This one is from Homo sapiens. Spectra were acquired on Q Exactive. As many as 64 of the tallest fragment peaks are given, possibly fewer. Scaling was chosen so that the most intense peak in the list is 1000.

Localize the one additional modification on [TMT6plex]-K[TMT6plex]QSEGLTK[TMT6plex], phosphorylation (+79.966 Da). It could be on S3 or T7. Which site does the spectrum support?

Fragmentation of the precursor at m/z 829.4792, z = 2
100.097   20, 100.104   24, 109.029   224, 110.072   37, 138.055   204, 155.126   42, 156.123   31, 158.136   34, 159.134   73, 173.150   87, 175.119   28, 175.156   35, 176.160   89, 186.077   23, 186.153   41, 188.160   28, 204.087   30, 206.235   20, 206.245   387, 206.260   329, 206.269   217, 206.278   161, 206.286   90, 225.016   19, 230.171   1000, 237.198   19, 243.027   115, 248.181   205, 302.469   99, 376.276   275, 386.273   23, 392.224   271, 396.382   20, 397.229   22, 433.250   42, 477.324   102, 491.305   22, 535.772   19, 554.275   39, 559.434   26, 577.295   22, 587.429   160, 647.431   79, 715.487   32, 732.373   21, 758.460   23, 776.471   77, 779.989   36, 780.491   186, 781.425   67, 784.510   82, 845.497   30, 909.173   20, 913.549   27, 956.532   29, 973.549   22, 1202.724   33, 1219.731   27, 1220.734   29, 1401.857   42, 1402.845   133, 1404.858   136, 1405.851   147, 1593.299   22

Modified at S3: [TMT6plex]-K[TMT6plex]QS[Phospho]EGLTK[TMT6plex]. Checked against y2 at 477.324, y4 at 647.431 and y5 at 776.471: S3 fits, no fit for T7.

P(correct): 0.99
Peak assignments: 230.171 intact tag; 376.276 y1; 780.491 p-98^2+; 587.429 b1; 477.324 y2; 784.510 b3-98; 647.431 y4; 776.471 y5; 715.487 b2; 845.497 y6-98; 913.549 b4-98; 559.434 a1; 758.460 y5-18; 973.549 y7-98